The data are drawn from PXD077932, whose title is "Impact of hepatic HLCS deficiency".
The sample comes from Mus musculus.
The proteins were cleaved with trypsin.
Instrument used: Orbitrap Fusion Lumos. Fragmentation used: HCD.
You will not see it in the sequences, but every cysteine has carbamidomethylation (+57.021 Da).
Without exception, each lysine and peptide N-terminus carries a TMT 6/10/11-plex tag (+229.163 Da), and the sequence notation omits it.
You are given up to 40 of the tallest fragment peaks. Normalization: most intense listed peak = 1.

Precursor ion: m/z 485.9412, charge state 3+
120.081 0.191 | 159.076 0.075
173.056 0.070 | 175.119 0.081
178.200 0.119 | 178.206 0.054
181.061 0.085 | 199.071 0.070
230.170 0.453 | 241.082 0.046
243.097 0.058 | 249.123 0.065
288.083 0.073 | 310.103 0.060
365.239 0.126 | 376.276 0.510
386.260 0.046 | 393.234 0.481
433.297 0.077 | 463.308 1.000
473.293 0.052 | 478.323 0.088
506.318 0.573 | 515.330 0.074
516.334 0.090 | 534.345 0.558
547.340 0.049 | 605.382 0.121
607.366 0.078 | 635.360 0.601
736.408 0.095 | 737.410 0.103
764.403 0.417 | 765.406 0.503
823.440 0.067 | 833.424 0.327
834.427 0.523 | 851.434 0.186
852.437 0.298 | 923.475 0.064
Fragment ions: y1 +K (376.276), y2 +S (463.308), y3 +A (534.345), y4 +A (605.382), b1 +Y (393.234), b2 +I (506.318), b3 +E (635.360), b4 +E (764.403), b5 +S (851.434), y3-H2O (516.334), b5-H2O (833.424), a1 (365.239), a2 (478.323), a3 (607.366), a4 (736.408), a5 (823.440), SA internal (159.076), tag ion (230.170)
Best candidate: YIEESAASK
Probability correct: 99%
Mods: only the fixed ones
Formula: C59[13C]8H108N12[15N]2O21
Share of listed intensity explained: 68%
Bonds covered: 8 of 8
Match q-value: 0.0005
Protein: Mitochondrial proton/calcium exchanger protein (Letm1, Q9Z2I0)
Protein positions: 597-605
Species: Mus musculus